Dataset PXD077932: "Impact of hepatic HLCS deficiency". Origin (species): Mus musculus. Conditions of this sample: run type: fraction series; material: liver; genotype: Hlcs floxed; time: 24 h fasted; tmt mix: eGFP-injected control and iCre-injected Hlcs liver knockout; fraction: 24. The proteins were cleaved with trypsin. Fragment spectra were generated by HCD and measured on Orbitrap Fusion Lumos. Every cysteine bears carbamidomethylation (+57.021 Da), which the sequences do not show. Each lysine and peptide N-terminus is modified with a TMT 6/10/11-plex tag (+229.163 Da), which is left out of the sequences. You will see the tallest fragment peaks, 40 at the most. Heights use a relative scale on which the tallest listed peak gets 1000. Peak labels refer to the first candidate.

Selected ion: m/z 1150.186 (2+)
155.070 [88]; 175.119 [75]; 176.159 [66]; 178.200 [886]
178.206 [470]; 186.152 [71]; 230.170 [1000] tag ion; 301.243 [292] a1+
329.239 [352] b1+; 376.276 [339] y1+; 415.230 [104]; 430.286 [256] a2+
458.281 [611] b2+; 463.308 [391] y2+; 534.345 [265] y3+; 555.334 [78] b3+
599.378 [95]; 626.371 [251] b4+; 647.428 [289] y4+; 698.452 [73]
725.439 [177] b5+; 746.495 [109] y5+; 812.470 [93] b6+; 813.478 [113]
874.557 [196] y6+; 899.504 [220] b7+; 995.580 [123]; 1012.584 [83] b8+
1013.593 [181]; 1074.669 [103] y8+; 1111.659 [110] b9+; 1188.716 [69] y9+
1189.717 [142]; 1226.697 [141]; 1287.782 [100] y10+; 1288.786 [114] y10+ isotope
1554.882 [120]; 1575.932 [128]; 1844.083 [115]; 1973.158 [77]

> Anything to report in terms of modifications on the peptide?
None.

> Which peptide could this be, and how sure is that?
* VEPAVSSIVNSIQVLASK 99%

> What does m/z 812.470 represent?
m/z: 812.470 | Ion: b6+ | Description: the first 6 residues (VEPAVS), charge 1+

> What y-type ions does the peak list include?
y1, y2, y3, y4, y5, y6, y8, y9 and y10.

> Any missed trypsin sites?
Zero missed sites.